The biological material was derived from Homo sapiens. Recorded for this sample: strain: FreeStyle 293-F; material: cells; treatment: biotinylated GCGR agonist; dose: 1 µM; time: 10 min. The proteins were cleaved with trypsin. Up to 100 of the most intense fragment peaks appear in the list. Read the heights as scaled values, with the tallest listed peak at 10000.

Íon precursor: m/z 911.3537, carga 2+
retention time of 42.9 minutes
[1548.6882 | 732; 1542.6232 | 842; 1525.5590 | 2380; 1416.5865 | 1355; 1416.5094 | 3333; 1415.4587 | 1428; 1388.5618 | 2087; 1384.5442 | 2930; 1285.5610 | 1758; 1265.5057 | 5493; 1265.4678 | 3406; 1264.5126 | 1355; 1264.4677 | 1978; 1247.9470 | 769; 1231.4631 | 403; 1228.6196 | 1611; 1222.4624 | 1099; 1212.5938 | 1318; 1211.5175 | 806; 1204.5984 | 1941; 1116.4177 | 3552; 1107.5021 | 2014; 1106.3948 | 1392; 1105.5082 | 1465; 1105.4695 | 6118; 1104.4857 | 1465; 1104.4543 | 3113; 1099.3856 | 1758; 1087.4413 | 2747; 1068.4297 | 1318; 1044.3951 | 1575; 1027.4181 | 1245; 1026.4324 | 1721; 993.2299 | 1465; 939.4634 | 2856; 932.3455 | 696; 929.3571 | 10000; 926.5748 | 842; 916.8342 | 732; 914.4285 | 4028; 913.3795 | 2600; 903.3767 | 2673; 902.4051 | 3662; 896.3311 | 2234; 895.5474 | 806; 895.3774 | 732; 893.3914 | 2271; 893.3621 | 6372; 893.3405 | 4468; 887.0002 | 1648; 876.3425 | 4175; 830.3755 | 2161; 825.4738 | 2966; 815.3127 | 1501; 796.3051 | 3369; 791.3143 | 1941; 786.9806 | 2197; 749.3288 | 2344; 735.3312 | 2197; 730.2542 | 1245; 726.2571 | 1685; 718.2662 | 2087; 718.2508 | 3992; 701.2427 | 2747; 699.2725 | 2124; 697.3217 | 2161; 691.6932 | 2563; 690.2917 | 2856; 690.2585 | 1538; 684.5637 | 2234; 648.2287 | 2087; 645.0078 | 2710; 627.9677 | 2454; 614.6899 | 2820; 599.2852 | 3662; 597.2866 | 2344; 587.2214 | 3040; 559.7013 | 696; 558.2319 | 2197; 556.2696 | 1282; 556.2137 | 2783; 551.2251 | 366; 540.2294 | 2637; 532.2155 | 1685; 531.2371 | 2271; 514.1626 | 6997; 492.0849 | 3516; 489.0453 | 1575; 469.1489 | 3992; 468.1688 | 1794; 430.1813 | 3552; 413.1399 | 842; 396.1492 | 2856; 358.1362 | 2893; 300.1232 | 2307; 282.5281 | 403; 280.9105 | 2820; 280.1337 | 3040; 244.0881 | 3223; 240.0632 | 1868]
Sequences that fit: {"AGDWQC(+57.02)PNPGC(+57.02)GNQNF": "80%"}
Measured neutral mass: 1820.693 Da
Labelled peaks: y2+ 280.13, y7+ 796.31, y8+ 893.36, y10+ 1104.45, y11+ 1264.47, b3+ 244.09, b5+ 558.23, b6+ 718.27, b7+ 815.31, b8+ 929.36, y8-NH3+ 876.34, y10-NH3+ 1087.44, b5-H2O+ 540.23, b6-NH3+ 701.24, b14-NH3+ 1525.56